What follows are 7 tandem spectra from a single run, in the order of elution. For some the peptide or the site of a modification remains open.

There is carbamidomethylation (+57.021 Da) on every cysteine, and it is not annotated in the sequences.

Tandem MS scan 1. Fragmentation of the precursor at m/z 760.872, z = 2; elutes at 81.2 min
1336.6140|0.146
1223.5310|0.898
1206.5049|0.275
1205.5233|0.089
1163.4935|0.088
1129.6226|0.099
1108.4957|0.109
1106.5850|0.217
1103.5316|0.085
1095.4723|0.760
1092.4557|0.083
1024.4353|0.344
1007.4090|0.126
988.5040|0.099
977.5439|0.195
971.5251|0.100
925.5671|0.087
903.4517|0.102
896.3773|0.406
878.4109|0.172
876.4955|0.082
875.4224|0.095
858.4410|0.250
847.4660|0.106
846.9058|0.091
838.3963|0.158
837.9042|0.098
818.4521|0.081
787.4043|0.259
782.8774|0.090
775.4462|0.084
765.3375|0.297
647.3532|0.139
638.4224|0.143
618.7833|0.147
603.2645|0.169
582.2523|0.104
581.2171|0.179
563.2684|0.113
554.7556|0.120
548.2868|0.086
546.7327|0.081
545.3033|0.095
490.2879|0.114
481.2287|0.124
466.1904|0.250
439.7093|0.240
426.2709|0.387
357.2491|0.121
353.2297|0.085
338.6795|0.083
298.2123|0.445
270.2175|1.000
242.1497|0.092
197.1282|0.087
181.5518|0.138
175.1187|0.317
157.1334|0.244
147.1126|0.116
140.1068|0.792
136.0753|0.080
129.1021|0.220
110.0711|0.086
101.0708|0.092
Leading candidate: K(+56.03)LQAQMK(+56.03)DCMR (90%)
Annotation: y1 (175.1187), y3 (466.1904), y4 (581.2171), y5 (765.3375), y6 (896.3773), y7 (1024.4353), y8 (1095.4723), y9 (1223.5310), y10 (1336.6140), b2 (298.2123), b3 (426.2709), y7-NH3 (1007.4090), y9-H2O (1205.5233), y9-NH3 (1206.5049), y9-H2O²⁺ (603.2645), a1 (157.1334), a2 (270.2175), LQ internal (242.1497), imm. Q (101.0708)

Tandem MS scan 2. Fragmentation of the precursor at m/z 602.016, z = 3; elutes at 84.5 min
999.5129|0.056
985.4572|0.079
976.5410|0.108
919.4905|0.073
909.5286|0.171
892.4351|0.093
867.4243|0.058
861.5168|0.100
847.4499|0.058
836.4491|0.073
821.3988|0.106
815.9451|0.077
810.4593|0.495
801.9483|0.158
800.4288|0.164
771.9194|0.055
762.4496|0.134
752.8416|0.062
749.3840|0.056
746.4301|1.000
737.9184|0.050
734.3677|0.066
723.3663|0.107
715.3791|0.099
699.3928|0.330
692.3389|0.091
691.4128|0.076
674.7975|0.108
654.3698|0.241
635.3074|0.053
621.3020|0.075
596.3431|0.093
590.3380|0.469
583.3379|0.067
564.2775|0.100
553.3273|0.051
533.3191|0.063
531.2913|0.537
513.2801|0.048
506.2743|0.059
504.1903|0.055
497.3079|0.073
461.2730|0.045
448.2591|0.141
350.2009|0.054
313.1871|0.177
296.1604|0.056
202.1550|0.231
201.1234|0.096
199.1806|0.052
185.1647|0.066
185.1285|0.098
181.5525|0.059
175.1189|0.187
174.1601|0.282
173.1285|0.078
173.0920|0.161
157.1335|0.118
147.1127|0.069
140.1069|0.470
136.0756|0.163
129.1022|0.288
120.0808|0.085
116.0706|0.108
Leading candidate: K(+56.03)QK(+56.03)QNRPIPQWIR (55%); alternatively (+56.03)-KQK(+56.03)QNRPIPQWIR (35%)
The doubt is over which residue is modified.
Annotation (first sequence): y1 (175.1189), y5 (699.3928), y5²⁺ (350.2009), y7 (909.5286), y8²⁺ (533.3191), y9²⁺ (590.3380), y10²⁺ (654.3698), y11²⁺ (746.4301), y12²⁺ (810.4593), b2 (313.1871), b3 (497.3079), b6²⁺ (448.2591), b8²⁺ (553.3273), y11-NH3²⁺ (737.9184), y12-NH3²⁺ (801.9483), b2-NH3 (296.1604), a1 (157.1335), precursor-NH3³⁺ (596.3431)

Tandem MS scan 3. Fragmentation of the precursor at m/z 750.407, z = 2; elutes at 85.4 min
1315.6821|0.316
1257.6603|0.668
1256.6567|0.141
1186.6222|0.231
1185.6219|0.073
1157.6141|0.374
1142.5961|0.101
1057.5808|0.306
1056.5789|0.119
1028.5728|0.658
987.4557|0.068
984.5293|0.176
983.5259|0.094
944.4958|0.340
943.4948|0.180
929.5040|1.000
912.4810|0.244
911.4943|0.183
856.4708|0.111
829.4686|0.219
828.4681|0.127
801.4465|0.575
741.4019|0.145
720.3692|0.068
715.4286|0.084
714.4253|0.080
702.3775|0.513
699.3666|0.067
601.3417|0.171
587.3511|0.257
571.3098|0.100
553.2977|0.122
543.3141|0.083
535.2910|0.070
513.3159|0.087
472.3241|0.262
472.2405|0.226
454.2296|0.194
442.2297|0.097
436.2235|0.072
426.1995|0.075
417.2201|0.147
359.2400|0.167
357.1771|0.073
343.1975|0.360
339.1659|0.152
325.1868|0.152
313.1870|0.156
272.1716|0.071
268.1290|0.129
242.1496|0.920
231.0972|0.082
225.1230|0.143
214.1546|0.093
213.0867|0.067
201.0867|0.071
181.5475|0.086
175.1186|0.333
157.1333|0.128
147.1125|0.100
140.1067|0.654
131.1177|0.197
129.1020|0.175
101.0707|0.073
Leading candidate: K(+56.03)GTEVQVDDIK(+56.03)R (90%)
Annotation: y1 (175.1186), y2 (359.2400), y3 (472.3241), y4 (587.3511), y5 (702.3775), y6 (801.4465), y7 (929.5040), y8 (1028.5728), y9 (1157.6141), y11 (1315.6821), b2 (242.1496), b3 (343.1975), b4 (472.2405), b5 (571.3098), b6 (699.3666), y7-H2O (911.4943), y7-NH3 (912.4810), b2-NH3 (225.1230), b3-H2O (325.1868), b4-H2O (454.2296), b5-H2O (553.2977), a1 (157.1333), a2 (214.1546), a5 (543.3141), precursor-H2O²⁺ (741.4019), TE-H2O internal (213.0867), TE internal (231.0972), EVQ-H2O internal (339.1659), EVQ internal (357.1771), VQVD internal (442.2297), imm. Q (101.0707)

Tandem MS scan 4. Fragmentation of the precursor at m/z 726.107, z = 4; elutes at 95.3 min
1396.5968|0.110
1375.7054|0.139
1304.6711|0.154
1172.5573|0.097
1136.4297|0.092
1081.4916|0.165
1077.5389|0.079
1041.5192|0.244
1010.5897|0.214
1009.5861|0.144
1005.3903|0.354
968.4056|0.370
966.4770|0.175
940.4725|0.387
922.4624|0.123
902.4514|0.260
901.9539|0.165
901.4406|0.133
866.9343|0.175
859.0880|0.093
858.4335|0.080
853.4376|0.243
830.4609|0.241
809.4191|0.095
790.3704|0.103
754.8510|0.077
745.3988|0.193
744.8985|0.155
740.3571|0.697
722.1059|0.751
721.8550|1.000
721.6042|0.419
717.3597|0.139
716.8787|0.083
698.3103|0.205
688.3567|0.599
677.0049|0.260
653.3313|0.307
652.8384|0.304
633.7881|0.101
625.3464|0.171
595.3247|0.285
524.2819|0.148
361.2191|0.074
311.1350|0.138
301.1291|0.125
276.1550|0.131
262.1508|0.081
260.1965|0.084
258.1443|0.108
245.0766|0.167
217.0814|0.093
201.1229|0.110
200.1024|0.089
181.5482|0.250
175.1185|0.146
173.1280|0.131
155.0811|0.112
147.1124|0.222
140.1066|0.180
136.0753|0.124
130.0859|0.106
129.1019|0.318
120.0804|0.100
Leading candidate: QAQQERDELADEIAN(+0.98)SSGKGALALEEK (90%)
Annotation: y1 (147.1124), y2 (276.1550), y8 (830.4609), y12²⁺ (595.3247), y13 (1304.6711), y13²⁺ (652.8384), y14 (1375.7054), y14²⁺ (688.3567), y15²⁺ (744.8985), y16²⁺ (809.4191), y17²⁺ (866.9343), y18²⁺ (902.4514), y25³⁺ (901.4406), b2 (200.1024), y1-H2O (129.1019), y1-NH3 (130.0859), y2-H2O (258.1443), b3-NH3 (311.1350), b8-NH3 (968.4056), b9-NH3 (1081.4916), b11-H2O²⁺ (633.7881), b12-NH3 (1396.5968), b12-H2O²⁺ (698.3103), b13-H2O²⁺ (754.8510), b14-H2O²⁺ (790.3704), precursor-H2O⁴⁺ (721.6042), precursor-NH3⁴⁺ (721.8550), DE-CO internal (217.0814), DE internal (245.0766), precursor-NH3⁴⁺ 13C (722.1059), y15²⁺ 13C (745.3988)

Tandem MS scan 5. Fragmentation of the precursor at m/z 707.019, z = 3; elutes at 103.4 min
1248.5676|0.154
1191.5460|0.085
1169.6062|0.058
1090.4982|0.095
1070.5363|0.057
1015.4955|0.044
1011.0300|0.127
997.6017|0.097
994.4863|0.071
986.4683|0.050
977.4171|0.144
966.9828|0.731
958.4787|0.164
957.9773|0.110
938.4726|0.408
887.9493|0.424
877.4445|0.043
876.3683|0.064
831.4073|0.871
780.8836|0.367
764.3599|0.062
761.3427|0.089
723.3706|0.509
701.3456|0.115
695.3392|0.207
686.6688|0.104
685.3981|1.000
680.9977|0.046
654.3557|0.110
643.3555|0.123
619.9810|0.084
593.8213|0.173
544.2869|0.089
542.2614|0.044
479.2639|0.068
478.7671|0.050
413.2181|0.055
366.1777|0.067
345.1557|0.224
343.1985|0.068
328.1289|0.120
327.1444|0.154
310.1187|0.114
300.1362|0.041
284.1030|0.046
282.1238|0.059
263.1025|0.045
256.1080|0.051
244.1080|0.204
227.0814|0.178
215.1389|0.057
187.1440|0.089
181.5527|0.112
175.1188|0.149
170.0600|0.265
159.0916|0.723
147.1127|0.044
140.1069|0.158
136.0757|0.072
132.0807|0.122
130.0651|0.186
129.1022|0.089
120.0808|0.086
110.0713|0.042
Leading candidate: WGTLTDCVVMRDPQTK(+56.03)R (90%)
Annotation: y1 (175.1188), y5 (685.3981), y7²⁺ (478.7671), y8²⁺ (544.2869), y9²⁺ (593.8213), y10²⁺ (643.3555), y11²⁺ (723.3706), y12²⁺ (780.8836), y13²⁺ (831.4073), y14²⁺ (887.9493), y15²⁺ (938.4726), y16²⁺ (966.9828), b2 (244.1080), b3 (345.1557), y8-NH3 (1070.5363), y9-NH3 (1169.6062), y16-H2O²⁺ (957.9773), y16-NH3²⁺ (958.4787), b3-H2O (327.1444), precursor-NH3³⁺ (701.3456), TL-CO internal (187.1440), TL internal (215.1389), imm. W (159.0916)

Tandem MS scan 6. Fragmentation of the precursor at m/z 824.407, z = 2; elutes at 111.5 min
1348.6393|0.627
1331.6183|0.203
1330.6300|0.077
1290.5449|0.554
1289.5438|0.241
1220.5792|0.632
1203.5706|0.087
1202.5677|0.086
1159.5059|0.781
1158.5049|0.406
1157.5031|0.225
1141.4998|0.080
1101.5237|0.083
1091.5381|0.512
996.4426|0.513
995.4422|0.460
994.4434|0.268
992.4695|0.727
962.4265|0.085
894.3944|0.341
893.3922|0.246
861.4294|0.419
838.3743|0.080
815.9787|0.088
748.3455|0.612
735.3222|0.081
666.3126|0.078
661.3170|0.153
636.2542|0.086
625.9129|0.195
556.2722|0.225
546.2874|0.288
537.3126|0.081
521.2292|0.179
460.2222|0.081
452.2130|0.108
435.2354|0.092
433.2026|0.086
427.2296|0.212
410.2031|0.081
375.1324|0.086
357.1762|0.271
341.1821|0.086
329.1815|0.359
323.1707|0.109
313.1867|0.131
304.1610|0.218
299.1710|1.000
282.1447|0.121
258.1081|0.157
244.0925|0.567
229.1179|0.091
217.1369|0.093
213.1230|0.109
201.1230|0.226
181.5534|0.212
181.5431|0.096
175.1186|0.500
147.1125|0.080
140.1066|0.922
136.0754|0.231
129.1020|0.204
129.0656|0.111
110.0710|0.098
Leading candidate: NK(+56.03)QEVMISDLEER with an M+1 precursor (90%)
Annotation: y1 (175.1186), y2 (304.1610), y3 (433.2026), y4 (546.2874), y5 (661.3170), y6 (748.3455), y7 (861.4294), y8 (992.4695), y9 (1091.5381), y10 (1220.5792), y11 (1348.6393), b2 (299.1710), b3 (427.2296), b4 (556.2722), b9 (1101.5237), y10-H2O (1202.5677), y11-H2O (1330.6300), y11-NH3 (1331.6183), y11-NH3²⁺ (666.3126), b2-NH3 (282.1447), b3-NH3 (410.2031), IS internal (201.1230), EV internal (229.1179), QE internal (258.1081), K(+56.03)Q internal (313.1867), QEV internal (357.1762), y10-H2O 13C (1203.5706)

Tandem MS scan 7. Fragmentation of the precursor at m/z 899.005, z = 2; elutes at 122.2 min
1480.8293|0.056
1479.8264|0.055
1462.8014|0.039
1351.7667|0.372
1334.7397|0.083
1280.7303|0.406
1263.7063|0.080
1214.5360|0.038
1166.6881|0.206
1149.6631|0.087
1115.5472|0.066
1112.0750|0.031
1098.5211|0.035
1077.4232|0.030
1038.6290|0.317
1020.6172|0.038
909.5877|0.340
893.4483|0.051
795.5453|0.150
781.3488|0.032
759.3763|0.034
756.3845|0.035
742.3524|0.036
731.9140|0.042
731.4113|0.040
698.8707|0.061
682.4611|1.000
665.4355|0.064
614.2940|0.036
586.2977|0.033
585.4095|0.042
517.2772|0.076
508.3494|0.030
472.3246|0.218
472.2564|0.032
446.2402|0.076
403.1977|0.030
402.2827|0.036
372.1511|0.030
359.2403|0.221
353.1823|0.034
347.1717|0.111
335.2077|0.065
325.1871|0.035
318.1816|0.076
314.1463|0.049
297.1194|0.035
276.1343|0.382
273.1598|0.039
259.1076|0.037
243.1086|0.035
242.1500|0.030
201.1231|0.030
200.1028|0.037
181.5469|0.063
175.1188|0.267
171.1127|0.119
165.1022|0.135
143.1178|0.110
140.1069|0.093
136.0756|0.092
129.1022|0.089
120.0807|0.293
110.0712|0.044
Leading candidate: AVFQANQENLPILK(+56.03)R (90%)
Annotation: y1 (175.1188), y2 (359.2403), y3 (472.3246), y4 (585.4095), y5 (682.4611), y6 (795.5453), y7 (909.5877), y8 (1038.6290), y9 (1166.6881), y10 (1280.7303), y11 (1351.7667), y12 (1479.8264), b2 (171.1127), b3 (318.1816), b4 (446.2402), b5 (517.2772), b7 (759.3763), b10 (1115.5472), y5-NH3 (665.4355), y8-H2O (1020.6172), y9-NH3 (1149.6631), y10-NH3 (1263.7063), y11-NH3 (1334.7397), y12-NH3 (1462.8014), y12-H2O²⁺ (731.4113), b6-NH3 (614.2940), b7-NH3 (742.3524), b10-NH3 (1098.5211), a2 (143.1178), QA internal (200.1028), NQ internal (243.1086), FQ internal (276.1343), QAN internal (314.1463), NLP internal (325.1871), FQA internal (347.1717), NQE internal (372.1511), PILK(+56.03) internal (508.3494), imm. F (120.0807), y12-H2O²⁺ 13C (731.9140), y12 13C (1480.8293)

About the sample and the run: Organisms in this study: Escherichia coli and Homo sapiens. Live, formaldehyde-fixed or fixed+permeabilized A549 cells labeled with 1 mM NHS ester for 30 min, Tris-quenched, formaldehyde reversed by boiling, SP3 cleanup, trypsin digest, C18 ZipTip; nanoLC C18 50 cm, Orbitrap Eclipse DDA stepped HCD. The sample: strain: A549; material: cells; treatment: 4% formaldehyde fixation; dose: 1 mM labeling reagent; time: 30 min labeling; medium: Ham's F-12K with 10% FBS. Enzymatic digestion was performed using trypsin. The measurements used Orbitrap Eclipse as the mass spectrometer and HCD for fragmentation.